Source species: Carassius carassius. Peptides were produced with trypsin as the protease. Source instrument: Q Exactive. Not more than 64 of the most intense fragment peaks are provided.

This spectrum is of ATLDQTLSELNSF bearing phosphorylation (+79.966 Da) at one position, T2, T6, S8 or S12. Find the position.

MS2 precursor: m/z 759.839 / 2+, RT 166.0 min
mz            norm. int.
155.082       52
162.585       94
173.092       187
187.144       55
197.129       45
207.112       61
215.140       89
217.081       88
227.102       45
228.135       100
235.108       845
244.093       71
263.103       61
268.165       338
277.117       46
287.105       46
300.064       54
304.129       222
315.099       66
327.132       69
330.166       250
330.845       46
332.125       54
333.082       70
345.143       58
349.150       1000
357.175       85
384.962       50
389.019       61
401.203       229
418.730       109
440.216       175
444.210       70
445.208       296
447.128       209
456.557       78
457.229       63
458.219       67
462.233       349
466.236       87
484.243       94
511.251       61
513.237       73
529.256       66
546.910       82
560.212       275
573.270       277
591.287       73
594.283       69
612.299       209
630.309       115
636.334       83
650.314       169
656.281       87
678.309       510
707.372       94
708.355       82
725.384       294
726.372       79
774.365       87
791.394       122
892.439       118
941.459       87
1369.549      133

The site of modification is S12; the peptide is ATLDQTLSELNS[+79.9663]F. The modification must be on S12, not on S8, to fit y2 at 333.082, y3 at 447.128 and y4 at 560.212. Putting the modification on S12 matches y3 at 447.128, y4 at 560.212 and b6 at 630.309; putting it on T6 does not. The ions b4 at 401.203, y3 at 447.128 and y4 at 560.212 fit S12 and not T2.

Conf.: 99%
Fragment ions: 333.082: y2 | 447.128: y3 | 560.212: y4 | 173.092: b2 | 401.203: b4 | 529.256: b5 | 630.309: b6 | 235.108: y2-H3PO4 | 349.150: y3-H3PO4 | 462.233: y4-H3PO4 | 678.309: y6-H3PO4 | 791.394: y7-H3PO4 | 892.439: y8-H3PO4 | 155.082: b2-H2O | 268.165: b3-H2O | 511.251: b5-H2O | 612.299: b6-H2O | 725.384: b7-H2O | 726.372: b7-NH3 | 941.459: b9-H2O | 187.144: int(TL-CO) | 197.129: int(TL-H2O) | 215.140: int(TL) | 217.081: int(SE) | 228.135: int(LN) | 244.093: int(DQ) | 327.132: int(DQT-H2O) | 330.166: int(TLD) | 345.143: int(DQT) | 357.175: int(LDQ) | 444.210: int(SELN)